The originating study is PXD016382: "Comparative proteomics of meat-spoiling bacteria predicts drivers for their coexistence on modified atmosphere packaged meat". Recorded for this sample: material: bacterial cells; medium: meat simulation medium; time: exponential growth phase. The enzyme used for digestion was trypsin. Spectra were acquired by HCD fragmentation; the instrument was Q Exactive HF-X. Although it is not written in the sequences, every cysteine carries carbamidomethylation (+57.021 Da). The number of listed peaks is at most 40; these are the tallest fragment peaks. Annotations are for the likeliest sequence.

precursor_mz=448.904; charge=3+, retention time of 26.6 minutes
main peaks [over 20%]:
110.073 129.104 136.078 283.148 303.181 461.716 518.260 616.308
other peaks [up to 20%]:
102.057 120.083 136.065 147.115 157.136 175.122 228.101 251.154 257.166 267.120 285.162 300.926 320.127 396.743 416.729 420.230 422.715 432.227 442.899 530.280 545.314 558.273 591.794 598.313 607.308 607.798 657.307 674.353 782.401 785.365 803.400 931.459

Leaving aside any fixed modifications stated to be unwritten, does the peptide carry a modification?
No, none to report.

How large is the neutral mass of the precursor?
With 1.00728 as the proton mass, (m/z − 1.00728) × 3 = 1343.690 Da.

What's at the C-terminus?
Arginine (R)

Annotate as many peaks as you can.
175.122 y1+ +R | 303.181 y2+ +Q | 432.227 y3+ +E | 545.314 y4+ +L | 674.353 y5+ +E | 803.400 y6+ +E | 931.459 y7+ +Q | 530.280 y8++ +K | 616.308 y10++ +GD | 607.308 y10-H2O++ | 607.798 y10-NH3++ | 442.899 precursor-H2O+++ | 102.057 E immonium

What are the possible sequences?
IGDKQEELEQR 99%

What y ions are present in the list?
y1, y2, y3, y4, y5, y6, y7, y8 and y10.